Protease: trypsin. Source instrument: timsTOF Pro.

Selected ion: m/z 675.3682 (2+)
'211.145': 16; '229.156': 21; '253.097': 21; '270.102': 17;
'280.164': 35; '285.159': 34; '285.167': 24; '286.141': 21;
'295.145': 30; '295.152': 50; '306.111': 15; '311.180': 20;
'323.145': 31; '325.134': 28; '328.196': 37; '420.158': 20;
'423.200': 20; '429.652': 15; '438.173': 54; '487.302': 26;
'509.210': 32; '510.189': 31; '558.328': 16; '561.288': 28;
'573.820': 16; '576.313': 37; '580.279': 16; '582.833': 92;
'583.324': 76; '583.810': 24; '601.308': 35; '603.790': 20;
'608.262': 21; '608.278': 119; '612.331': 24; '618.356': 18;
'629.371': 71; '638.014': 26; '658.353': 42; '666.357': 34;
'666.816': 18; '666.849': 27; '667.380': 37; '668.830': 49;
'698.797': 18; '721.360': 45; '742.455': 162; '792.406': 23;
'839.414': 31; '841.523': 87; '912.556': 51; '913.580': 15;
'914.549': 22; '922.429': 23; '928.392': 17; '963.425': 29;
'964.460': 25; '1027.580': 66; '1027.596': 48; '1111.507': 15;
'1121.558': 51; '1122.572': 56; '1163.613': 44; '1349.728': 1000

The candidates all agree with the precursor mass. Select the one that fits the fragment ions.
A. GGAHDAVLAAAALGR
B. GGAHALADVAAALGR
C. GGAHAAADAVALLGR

A, that is, GGAHDAVLAAAALGR. b and y ions matched in the spectrum: 14 for A, 7 for B and 4 for C.

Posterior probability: 99%
Peak labels: 286.14: int. DAV | 295.15: a4 | 323.15: b4 | 328.20: y3-NH3 | 420.16: b5-H2O | 423.20: int. HDAV | 438.17: b5 | 487.30: y5 | 509.21: b6 | 558.33: y6 | 573.82: y12-H2O^2 | 580.28: a7 | 582.83: y12^2 | 608.28: b7 | 629.37: y7 | 666.36: precursor-H2O^2 | 666.85: precursor-NH3^2 | 721.36: b8 | 742.46: y8 | 792.41: b9 | 841.52: y9 | 912.56: y10 | 1027.60: y11 | 1349.73: precursor